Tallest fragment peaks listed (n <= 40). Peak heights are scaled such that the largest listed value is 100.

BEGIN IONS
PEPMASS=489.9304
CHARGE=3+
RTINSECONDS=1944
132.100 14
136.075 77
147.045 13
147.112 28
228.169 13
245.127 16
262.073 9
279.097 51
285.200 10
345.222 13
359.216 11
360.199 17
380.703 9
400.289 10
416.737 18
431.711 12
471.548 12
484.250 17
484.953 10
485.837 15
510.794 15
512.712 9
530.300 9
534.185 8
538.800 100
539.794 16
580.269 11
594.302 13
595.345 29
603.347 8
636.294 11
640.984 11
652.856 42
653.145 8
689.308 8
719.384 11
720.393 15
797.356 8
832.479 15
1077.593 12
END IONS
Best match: YDLPFITDEVKK (confidence 99%)
Formula: C69H106N14O21
Precursor mass error: +2.5 ppm
Explained intensity: 60%
Bond coverage: 6 of 11
Source protein: Microsomal triglyceride transfer protein large subunit (MTTP, P55157)
Residues: 511-522
Precursor neutral mass: 1466.769 Da
Interpreted peaks:
* 538.800 = y9++
* 136.075 = Imm-Y
* 279.097 = b2
* 652.856 = y11++
* 595.345 = y10++
* 147.112 = y1
* 416.737 = y7++
* 360.199 = y6++
* 484.250 = precursor-NH3+++
* 245.127 = internal PF
* 832.479 = y7
* 228.169 = internal VK
* 719.384 = y6
* 636.294 = b5

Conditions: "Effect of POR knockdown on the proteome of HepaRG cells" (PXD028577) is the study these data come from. Source species: Homo sapiens. Sample conditions: strain: HepaRG; material: differentiated HepaRG cells; genotype: vector control. Digestion of the proteins employed trypsin. Instrument for these spectra: 6550 iFunnel Q-TOF LC/MS.